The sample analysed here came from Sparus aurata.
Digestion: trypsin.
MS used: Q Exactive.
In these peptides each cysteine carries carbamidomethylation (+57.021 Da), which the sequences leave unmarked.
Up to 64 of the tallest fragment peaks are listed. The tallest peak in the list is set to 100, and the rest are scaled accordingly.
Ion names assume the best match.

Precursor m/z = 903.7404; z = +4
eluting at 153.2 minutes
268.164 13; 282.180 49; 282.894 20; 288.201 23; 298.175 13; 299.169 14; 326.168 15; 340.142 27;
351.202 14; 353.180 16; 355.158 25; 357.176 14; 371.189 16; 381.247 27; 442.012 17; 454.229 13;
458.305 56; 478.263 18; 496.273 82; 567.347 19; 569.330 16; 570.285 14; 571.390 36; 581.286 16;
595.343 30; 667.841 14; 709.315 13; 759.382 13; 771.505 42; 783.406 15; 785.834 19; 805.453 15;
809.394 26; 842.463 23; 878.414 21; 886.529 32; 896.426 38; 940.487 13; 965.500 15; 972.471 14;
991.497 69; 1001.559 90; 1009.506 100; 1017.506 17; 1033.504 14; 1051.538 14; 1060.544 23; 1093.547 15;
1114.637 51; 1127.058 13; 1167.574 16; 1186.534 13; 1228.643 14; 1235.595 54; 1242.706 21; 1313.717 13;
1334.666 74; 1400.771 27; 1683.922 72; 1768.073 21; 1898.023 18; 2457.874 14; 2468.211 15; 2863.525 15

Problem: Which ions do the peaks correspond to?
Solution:
- y2 +LR, 288.201
- y4 +GL, 458.305
- y5 +L, 571.390
- y7 +SL, 771.505
- y8 +D, 886.529
- y9 +D, 1001.559
- y10 +L, 1114.637
- y11 +Q, 1242.706
- y12 +A, 1313.717
- y13 +S, 1400.771
- y16 +PSV, 1683.922
- y16^2, 842.463
- y18 +DV, 1898.023
- b3 +AMH, 340.142
- b5 +IQ, 581.286
- b7 +LD, 809.394
- b8 +S, 896.426
- b9 +L, 1009.506
- b11 +PE, 1235.595
- b12 +V, 1334.666
- b12^2, 667.841
- b8-H2O, 878.414
- b9-H2O, 991.497
- internal VPA, 268.164
- internal PAL, 282.180
- internal SLP, 298.175
- internal PEV, 326.168
- internal QLD, 357.176
- internal PSVS, 371.189
- internal VPAL, 381.247
- internal PALVD, 496.273
- internal PSVSAQ, 570.285
- internal PALVDV, 595.343

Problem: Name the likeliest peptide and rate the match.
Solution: AMHIQLDSLPEVPALVDVPSVSAQLDDSLLGLLR (confidence 99%)